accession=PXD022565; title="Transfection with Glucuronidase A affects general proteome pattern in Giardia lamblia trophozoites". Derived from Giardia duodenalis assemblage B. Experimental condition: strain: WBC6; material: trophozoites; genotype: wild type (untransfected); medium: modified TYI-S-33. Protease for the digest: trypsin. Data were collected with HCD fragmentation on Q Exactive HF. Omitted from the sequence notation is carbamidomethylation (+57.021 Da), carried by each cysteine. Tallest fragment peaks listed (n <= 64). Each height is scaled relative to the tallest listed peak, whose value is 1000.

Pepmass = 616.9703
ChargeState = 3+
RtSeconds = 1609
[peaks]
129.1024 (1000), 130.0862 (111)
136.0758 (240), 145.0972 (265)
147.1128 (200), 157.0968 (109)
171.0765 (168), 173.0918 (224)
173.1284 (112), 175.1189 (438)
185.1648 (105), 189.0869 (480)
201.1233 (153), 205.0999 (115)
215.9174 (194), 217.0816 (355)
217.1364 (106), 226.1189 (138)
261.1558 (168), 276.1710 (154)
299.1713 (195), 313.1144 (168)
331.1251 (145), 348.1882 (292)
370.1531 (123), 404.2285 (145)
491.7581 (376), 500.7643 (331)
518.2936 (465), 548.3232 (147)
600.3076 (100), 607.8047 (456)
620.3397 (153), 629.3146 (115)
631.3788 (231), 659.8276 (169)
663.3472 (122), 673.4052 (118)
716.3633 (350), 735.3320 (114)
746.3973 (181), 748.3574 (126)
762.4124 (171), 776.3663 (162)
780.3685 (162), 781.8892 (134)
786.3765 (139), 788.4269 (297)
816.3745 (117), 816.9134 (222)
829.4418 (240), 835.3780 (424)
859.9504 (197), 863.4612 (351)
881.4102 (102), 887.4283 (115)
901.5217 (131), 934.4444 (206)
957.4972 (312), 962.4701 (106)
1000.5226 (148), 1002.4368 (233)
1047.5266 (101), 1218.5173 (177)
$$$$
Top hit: SENIRSEADTDLGISNK
Estimated probability: 0.99
PTMs: none | Molecular formula: C74H125N23O32 | Calculated mass: 1847.8861 Da | Explained intensity: 37% | Cleavages seen: 12 of 16 | Taxon: Giardia duodenalis | Order not shown by the fragments: S1-E2, I4-R5, S6-E7, G13-I14
Peak assignments: y_1 at 147.1128; y_2 at 261.1558; y_3 at 348.1882; y_5 at 518.2936; y_6 at 631.3788; y_7 at 746.3973; y_9 at 962.4701; y_15^2 at 816.9134; b_2 at 217.0816; b_3 at 331.1251; b_5 at 600.3076; b_7 at 816.3745; b_8 at 887.4283; b_9 at 1002.4368; b_11 at 1218.5173; y_1-H2O at 129.1024; y_1-NH3 at 130.0862; y_8-H2O at 829.4418; b_3-H2O at 313.1144; a_2 at 189.0869